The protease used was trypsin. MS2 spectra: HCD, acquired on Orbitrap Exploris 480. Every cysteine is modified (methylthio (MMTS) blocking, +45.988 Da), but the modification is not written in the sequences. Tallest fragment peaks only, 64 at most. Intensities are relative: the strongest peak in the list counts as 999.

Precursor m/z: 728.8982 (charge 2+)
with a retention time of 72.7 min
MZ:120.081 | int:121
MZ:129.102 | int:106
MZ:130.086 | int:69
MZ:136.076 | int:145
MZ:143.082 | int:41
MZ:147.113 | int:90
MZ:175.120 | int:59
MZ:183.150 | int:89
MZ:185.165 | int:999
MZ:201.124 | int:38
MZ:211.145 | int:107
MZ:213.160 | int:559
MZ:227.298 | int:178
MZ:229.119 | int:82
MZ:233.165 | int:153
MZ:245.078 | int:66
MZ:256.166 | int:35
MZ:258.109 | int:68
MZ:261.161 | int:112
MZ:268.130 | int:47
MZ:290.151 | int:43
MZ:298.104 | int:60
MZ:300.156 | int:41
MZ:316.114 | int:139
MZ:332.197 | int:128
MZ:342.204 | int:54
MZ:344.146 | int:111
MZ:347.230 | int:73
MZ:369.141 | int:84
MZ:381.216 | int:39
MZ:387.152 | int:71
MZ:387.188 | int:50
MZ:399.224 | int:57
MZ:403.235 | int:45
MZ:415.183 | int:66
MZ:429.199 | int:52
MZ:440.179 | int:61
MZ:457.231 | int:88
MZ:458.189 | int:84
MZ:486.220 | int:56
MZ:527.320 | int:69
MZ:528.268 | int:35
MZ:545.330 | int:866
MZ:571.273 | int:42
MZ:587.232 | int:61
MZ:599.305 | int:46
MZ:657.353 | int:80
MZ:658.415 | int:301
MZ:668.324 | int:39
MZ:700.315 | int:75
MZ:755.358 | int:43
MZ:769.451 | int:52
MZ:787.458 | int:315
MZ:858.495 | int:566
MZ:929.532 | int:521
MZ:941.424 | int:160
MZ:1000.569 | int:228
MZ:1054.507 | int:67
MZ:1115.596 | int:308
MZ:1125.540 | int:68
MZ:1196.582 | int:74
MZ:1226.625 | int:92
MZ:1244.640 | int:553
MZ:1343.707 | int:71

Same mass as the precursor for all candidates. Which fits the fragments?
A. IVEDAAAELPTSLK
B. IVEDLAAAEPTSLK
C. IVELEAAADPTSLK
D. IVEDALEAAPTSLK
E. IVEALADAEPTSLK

IVEDAAAELPTSLK, choice A.

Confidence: 99%
Fragment ions:
185.165: a2+
545.330: y5+
858.495: y8+
213.160: b2+
1244.640: y12+
929.532: y9+
787.458: y7+
1115.596: y11+
658.415: y6+
1000.569: y10+
316.114: int. EDA
344.146: int. VED
211.145: int. LP
129.102: y1-H2O+
1226.625: y12-H2O+
147.113: y1+
183.150: int. LP-CO
457.231: b4+
229.119: int. VE
347.230: y3+
387.152: int. EDAA
1343.707: y13+
130.086: y1-NH3+
527.320: y5-H2O+
258.109: int. DAA
415.183: int. VEDA
245.078: int. ED
298.104: int. EDA-H2O
399.224: int. LPTS
342.204: b3+
769.451: y7-H2O+
599.305: b6+
143.082: int. AA
201.124: int. SL
528.268: b5+